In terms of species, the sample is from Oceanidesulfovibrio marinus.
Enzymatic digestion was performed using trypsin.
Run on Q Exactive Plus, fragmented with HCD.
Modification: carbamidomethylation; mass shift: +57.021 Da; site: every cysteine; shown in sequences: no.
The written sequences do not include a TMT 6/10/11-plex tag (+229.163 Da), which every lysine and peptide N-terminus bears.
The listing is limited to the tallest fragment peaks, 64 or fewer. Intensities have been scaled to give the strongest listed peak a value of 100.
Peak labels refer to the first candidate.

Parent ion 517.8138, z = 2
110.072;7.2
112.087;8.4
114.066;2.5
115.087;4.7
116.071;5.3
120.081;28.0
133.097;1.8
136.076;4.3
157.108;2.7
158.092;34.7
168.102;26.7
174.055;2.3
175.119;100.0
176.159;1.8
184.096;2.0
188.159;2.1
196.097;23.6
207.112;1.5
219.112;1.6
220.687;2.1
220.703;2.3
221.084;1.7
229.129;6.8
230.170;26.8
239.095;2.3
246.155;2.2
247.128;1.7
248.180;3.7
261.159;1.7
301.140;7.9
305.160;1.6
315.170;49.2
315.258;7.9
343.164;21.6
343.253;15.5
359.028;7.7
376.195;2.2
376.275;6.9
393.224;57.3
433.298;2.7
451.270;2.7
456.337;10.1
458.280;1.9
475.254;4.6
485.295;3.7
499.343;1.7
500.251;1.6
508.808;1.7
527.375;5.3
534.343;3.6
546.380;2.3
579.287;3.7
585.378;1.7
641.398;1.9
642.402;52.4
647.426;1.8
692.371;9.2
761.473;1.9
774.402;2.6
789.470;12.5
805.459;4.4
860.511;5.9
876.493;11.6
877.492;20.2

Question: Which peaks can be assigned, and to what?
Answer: 175.119 (y1), 246.155 (y2), 393.224 (y3), 579.287 (y5), 692.371 (y6), 343.253 (b1), 456.337 (b2), 527.375 (b3), 642.402 (b4), 789.470 (b5), 860.511 (b6), 157.108 (y1-18), 158.092 (y1-17), 229.129 (y2-17), 376.195 (y3-17), 315.258 (a1), 761.473 (a5), 508.808 (precursor-18^2), 219.112 (int FA), 112.087 (imm. R-17), 120.081 (imm. F), 230.170 (whole tag)

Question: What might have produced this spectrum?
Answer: LLADFAR, probability 99%

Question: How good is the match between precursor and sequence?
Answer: The calculated m/z comes out at 517.8134, for an error of +0.7 ppm.

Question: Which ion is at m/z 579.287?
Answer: Peak at m/z 579.287, assigned y5: the last 5 residues (ADFAR), charge 1+.

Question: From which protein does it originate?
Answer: histidine kinase (E8L03_07065, A0ABX6NDM7), residues 1055 to 1061; it is shared, with other genes numbering 1.

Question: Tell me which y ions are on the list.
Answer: y1, y2, y3, y5 and y6.